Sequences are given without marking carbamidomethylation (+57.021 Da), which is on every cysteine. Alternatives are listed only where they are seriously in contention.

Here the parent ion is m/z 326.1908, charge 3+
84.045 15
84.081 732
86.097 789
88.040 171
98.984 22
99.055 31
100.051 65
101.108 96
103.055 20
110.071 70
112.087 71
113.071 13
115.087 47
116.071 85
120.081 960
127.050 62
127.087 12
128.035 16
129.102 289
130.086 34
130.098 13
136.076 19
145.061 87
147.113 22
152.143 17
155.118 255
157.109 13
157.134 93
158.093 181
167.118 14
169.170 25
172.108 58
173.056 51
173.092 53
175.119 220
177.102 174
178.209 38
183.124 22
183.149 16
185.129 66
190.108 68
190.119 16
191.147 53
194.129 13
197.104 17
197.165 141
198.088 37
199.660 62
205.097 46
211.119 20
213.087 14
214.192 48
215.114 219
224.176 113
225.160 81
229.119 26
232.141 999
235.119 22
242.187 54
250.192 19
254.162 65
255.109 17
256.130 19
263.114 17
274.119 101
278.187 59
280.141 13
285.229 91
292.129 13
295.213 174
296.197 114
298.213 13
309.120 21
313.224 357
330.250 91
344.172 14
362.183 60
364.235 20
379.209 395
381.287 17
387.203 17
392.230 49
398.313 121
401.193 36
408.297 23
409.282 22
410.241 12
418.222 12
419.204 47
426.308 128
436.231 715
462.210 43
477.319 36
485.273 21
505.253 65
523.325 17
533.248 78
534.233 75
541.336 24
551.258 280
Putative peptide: KLAIN(deam)GFGR (confident)
Mods: deamidation on N5; Theoretical neutral mass: 975.5502 Da; Precursor error: +0.4 ppm; Precursor neutral mass: 975.551 Da; Stretches of unproven order: K1-L2
What each peak is:
| m/z | ion |
|---|---|
| 84.081 | immonium K-17 |
| 86.097 | immonium L/I |
| 101.108 | a1 |
| 112.087 | immonium R-17 |
| 120.081 | immonium F |
| 145.061 | int N(deam)G-28 |
| 157.109 | y1-18 |
| 157.134 | int LA-28 |
| 158.093 | y1-17 |
| 173.056 | int N(deam)G |
| 175.119 | y1 |
| 177.102 | int GF-28 |
| 185.129 | int LA |
| 190.108 | y3^2 |
| 205.097 | int GF |
| 214.192 | a2 |
| 215.114 | y2-17 |
| 224.176 | b2-18 |
| 225.160 | b2-17 |
| 229.119 | int IN(deam) |
| 232.141 | y2 |
| 242.187 | b2 |
| 285.229 | a3 |
| 295.213 | b3-18 |
| 296.197 | b3-17 |
| 298.213 | int LAI |
| 313.224 | b3 |
| 362.183 | y3-17 |
| 379.209 | y3 |
| 398.313 | a4 |
| 408.297 | b4-18 |
| 409.282 | b4-17 |
| 418.222 | y4-18 |
| 419.204 | y4-17 |
| 426.308 | b4 |
| 436.231 | y4 |
| 523.325 | b5-18 |
| 534.233 | y5-17 |
| 541.336 | b5 |
| 551.258 | y5 |

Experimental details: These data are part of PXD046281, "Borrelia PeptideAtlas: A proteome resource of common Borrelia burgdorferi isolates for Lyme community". The sample material stems from Borreliella burgdorferi. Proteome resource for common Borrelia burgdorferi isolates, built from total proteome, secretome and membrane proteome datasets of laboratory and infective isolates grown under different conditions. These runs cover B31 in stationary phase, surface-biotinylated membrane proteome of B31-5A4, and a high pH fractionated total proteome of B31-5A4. Sample details: run type: fraction series; strain: B31-5A4; extract: total proteome, high pH reversed-phase fractionation; fraction: fraction 8.